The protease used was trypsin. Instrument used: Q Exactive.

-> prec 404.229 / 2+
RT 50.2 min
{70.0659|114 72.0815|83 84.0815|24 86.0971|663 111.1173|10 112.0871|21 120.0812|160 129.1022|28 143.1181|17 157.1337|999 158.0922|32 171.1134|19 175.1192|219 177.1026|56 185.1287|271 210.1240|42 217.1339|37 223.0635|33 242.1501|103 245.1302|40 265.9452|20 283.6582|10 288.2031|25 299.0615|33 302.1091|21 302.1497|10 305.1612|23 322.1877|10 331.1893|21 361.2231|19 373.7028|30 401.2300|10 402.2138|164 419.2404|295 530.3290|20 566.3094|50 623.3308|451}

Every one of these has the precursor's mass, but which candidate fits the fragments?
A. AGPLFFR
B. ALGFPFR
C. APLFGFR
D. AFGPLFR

Option B: ALGFPFR. Matches (b and y ions) = 2 for A, 8 for B, 2 for C and 2 for D.

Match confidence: 99%
Fragment matches: {"y1 +R": 175.12, "y2 +F": 322.19, "y3 +P": 419.24, "y4 +F": 566.31, "y4(2+)": 283.66, "y5 +G": 623.33, "b2 +AL": 185.13, "b3 +G": 242.15, "y1-17": 158.09, "y2-17": 305.16, "y3-18": 401.23, "y3-17": 402.21, "a2": 157.13, "int LG-28": 143.12, "int LG": 171.11, "int FP-28": 217.13, "int FP": 245.13, "int GFP": 302.15, "immonium P": 70.07, "immonium L/I": 86.10, "immonium R-17": 112.09, "immonium F": 120.08}